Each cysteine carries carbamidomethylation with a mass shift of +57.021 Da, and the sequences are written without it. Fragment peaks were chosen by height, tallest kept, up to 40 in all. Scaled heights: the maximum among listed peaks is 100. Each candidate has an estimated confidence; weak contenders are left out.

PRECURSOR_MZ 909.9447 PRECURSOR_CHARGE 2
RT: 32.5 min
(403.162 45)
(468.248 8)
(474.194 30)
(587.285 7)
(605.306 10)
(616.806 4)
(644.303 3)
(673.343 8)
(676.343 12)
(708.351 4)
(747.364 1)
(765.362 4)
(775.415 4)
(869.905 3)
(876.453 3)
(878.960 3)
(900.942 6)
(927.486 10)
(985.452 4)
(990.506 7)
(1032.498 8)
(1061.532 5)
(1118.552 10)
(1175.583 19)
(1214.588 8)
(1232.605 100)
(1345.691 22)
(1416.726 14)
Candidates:
- [-17.0265]-QYQALGGGANTVAHGYTK - 0.99
Modified residues: cyclisation to pyroglutamate on the N-terminus
Calculated mass: 1817.8697 Da
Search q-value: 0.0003
From protein: Aquaporin PIP1-1 (PIP1-1, P61837)
Organism: Arabidopsis thaliana
Peak assignments: b3+ (403.162); y4+ (468.248); b4+ (474.194); b5+ (587.285); y5+ (605.306); y13++ (616.806); b6+ (644.303); y14++ (673.343); y6+ (676.343); y7+ (775.415); y8+ (876.453); parent-H2O++ (900.942); y9+ (990.506); y10+ (1061.532); y11+ (1118.552); y12+ (1175.583); b13+ (1214.588); y13+ (1232.605); y14+ (1345.691); y15+ (1416.726)

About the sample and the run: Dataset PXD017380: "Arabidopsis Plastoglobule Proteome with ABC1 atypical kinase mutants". The sample under study is from Arabidopsis thaliana. The sample: strain: Col-0; time: 2.5 weeks growth; medium: soil, 16 hour photoperiod. Enzyme: trypsin. For these measurements the instrument was Q Exactive.